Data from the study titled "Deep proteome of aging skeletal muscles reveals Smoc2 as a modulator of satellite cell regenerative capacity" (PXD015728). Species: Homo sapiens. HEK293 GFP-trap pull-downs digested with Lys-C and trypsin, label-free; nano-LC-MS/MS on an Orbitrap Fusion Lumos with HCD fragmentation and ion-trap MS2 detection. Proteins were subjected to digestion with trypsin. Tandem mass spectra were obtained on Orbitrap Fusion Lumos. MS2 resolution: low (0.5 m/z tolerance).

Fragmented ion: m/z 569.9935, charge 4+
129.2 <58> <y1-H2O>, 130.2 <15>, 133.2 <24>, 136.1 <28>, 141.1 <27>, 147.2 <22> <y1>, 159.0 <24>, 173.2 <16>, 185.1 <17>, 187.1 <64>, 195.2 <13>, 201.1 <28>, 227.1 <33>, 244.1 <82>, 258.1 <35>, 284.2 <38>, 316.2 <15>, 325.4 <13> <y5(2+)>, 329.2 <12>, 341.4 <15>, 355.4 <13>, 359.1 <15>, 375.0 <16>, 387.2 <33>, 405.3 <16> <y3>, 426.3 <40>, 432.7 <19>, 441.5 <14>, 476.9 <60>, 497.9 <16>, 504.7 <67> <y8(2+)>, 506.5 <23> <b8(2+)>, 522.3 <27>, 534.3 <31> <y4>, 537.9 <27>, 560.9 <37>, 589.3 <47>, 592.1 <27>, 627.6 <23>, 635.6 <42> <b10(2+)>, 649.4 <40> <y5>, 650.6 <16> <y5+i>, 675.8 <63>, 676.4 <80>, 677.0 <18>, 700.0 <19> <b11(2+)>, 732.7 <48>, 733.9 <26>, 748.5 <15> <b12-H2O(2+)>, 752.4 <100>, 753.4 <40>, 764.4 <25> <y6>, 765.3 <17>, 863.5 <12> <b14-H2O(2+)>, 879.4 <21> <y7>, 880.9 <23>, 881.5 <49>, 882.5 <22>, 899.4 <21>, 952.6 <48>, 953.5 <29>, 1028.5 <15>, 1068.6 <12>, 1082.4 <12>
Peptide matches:
#1 KLPREEEEEEEDDDEEEK, 99%
Theoretical neutral mass: 2275.9452 Da; Share of listed intensity explained: 22%; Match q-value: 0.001; Protein: Protein phosphatase 1F (PPM1F, P49593); Location: 97-114; Residues whose order the peaks leave open: K1-E8